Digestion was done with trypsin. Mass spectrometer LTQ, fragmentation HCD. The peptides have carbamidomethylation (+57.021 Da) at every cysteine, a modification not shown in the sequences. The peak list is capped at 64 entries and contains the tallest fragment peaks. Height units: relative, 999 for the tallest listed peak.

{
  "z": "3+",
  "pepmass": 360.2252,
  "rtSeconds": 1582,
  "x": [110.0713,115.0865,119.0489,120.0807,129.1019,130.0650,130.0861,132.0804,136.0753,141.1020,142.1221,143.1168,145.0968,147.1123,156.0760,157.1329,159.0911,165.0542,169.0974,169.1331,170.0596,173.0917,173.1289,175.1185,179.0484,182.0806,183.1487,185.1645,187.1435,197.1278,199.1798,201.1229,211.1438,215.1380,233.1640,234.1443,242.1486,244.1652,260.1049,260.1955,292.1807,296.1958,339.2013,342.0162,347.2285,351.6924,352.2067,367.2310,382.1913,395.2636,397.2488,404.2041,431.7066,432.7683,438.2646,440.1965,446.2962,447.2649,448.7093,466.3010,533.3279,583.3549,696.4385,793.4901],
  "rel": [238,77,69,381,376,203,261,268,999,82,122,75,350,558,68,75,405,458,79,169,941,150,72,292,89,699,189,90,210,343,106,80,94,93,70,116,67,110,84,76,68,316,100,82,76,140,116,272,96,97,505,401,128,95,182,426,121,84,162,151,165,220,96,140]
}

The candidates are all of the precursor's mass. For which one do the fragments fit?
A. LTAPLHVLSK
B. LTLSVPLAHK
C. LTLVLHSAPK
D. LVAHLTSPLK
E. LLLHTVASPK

Best fit: A
Ion types: b and y; matched: 11 for A, 3 for B, 4 for C, 2 for D and 2 for E.

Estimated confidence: firm
Explained peaks: 110.0713 (immonium H), 129.1019 (y_1-H2O), 130.0861 (y_1-NH3), 147.1123 (y_1), 187.1435 (a_2), 197.1278 (b_2-H2O), 215.1380 (b_2), 234.1443 (y_2), 292.1807 (y_5++), 347.2285 (y_3), 397.2488 (y_7++), 432.7683 (y_8++), 446.2962 (y_4), 583.3549 (y_5), 696.4385 (y_6), 793.4901 (y_7)